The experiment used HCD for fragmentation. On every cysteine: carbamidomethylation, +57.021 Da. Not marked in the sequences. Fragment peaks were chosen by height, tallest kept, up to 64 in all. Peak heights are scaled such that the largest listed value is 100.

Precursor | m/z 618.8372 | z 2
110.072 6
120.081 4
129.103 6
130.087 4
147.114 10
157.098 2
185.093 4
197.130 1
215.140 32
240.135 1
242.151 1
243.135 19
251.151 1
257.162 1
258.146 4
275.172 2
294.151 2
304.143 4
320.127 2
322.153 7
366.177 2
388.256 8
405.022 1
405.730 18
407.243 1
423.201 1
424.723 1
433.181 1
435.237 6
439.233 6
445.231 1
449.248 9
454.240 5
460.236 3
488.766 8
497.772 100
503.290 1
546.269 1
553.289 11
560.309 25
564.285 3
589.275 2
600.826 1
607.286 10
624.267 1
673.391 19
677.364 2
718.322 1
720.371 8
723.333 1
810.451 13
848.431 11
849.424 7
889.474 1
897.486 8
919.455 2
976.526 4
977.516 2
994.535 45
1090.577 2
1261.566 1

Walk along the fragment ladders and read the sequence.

Precursor neutral mass is 1235.660 Da (m/z 618.8372, charge state 2+).

y ions, from the C-terminus, starting at water plus a proton (19.018):
y1 147.114: +128.096 = K
y2 275.172: +128.058 = Q
y3 388.256: +113.084 = L/I
y4 503.290: +115.034 = D
y5 560.309: +57.019 = G
y6 673.391: +113.082 = L/I
y7 810.451: +137.060 = H
y8 897.486: +87.035 = S
y9 994.535: +97.049 = P
Beyond the last y ion, up to the whole peptide (MH+): 242.13 = a gap that may be E + L/I, or K + N (this step gives no order)

Starting from a proton (1.007), the b series reads from the N-terminus:
b2 243.135: +242.128 = a gap that may be E + L/I, or K + N (this step gives no order)
b 564.285: +321.150 = unidentified residues
b 677.364: +113.079 = L/I
b 849.424: +172.060 = a gap that may be D + G (this step gives no order)
Spacing between the final b ion and MH+ minus water: 369.23 = unidentified residues

So far the sequence reads <242.128>PSHLGDLQK, with masses in place of the unread parts. I and L are not distinguished.

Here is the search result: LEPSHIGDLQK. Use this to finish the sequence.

242.128 = LE (calculated 242.127)
Peptide mass: 1235.651 Da (calculated).

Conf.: near certain
Identified fragments:
* 147.114 = y1
* 275.172 = y2
* 388.256 = y3
* 503.290 = y4
* 560.309 = y5
* 673.391 = y6
* 810.451 = y7
* 405.730 = y7^2
* 897.486 = y8
* 449.248 = y8^2
* 994.535 = y9
* 497.772 = y9^2
* 243.135 = b2
* 564.285 = b5
* 677.364 = b6
* 849.424 = b8
* 129.103 = y1-H2O
* 130.087 = y1-NH3
* 257.162 = y2-H2O
* 258.146 = y2-NH3
* 976.526 = y9-H2O
* 977.516 = y9-NH3
* 488.766 = y9-H2O^2
* 553.289 = y10-H2O^2
* 546.269 = b5-H2O
* 215.140 = a2
* 157.098 = int(PS-CO)
* 185.093 = int(PS)
* 242.151 = int(LQ)
* 251.151 = int(HI)
* 304.143 = int(PSH-H2O)
* 322.153 = int(PSH)
* 423.201 = int(HIGD)
* 435.237 = int(PSHI)
* 607.286 = int(PSHIGD)
* 110.072 = immonium H